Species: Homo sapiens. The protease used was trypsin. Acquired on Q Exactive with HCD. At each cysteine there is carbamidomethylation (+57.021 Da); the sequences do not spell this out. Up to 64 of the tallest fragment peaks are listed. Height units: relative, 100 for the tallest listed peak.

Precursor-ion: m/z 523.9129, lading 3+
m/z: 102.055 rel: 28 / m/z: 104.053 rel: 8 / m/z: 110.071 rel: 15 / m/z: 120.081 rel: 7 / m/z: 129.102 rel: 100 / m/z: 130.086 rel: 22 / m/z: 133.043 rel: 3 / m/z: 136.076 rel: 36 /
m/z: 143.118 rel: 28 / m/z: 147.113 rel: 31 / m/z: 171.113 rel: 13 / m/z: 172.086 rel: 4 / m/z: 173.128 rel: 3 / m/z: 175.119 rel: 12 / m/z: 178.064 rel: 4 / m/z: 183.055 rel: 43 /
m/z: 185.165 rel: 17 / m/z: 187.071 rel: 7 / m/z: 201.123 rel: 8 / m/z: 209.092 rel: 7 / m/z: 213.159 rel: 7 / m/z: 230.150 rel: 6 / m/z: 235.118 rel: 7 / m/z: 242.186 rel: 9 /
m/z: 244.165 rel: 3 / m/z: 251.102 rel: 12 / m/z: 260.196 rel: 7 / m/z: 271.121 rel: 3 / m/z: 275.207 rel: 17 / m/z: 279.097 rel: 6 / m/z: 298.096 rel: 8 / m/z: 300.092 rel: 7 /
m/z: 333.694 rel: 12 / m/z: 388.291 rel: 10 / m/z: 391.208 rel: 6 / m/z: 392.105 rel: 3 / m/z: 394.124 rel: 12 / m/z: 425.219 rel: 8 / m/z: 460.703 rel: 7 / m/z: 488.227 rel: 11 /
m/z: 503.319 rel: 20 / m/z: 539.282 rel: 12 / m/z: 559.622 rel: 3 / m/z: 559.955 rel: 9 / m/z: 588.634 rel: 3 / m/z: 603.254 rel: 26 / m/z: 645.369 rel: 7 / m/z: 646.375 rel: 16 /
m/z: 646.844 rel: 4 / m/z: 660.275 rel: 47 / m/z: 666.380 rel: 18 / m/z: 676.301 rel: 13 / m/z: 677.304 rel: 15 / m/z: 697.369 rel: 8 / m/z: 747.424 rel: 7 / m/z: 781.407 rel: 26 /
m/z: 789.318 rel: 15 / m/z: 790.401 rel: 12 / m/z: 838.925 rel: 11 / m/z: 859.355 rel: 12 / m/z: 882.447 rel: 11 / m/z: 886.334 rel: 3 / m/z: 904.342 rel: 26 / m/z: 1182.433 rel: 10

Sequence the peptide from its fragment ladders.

Precursor (3+) at m/z 523.9129: neutral mass 1568.717 Da.

y series, C-terminal end first, starting from the mass of water plus a proton (19.018):
y1 147.113: +128.095 = K
y2 275.207: +128.094 = K
y3 388.291: +113.084 = L/I
y4 503.319: +115.028 = D
y5 666.380: +163.061 = Y
y6 781.407: +115.027 = tentatively D
Gap between the last y ion and the whole peptide (MH+): 788.32 = a gap (residues unknown)

b ions in order from the N-terminus, measured from a proton (1.007):
b ion 488.227: +487.220 = a gap (residues unknown)
b ion 603.254: +115.027 = D
b ion 660.275: +57.021 = G
b ion 789.318: +129.043 = E
b ion 904.342: +115.024 = tentatively D
b ion 1182.433: +278.091 = perhaps D + Y, or F + M, or M + M(+15.99) (order unknown)
Gap between the last b ion and the whole peptide (MH+, less water): 369.28 = a gap (residues unknown)

Reading, N- to C-terminus: [487.220 Da]DGE[115.024 Da]YDLKK (unresolved stretches are given as masses). Leu and Ile weigh the same, so both are written L.

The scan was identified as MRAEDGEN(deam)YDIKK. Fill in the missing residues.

MRAE accounts for the 487.220 gap (calc. 487.221).
N(deam) accounts for the 115.024 gap (calc. 115.027).
The whole peptide comes to 1568.714 Da, against 1568.717 measured.

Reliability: 0.99
Annotated peaks: 129.102 -> y1-H2O; 660.275 -> b6; 136.076 -> imm Y; 147.113 -> y1; 102.055 -> imm E; 904.342 -> b8; 781.407 -> y6; 603.254 -> b5; 130.086 -> y1-NH3; 503.319 -> y4; 666.380 -> y5; 275.207 -> y2; 789.318 -> b7; 394.124 -> internal N(deam)YD; 333.694 -> y5++; 488.227 -> b4; 1182.433 -> b10; 388.291 -> y3; 104.053 -> imm M; 391.208 -> y6++; 886.334 -> b8-H2O; 271.121 -> b2-NH3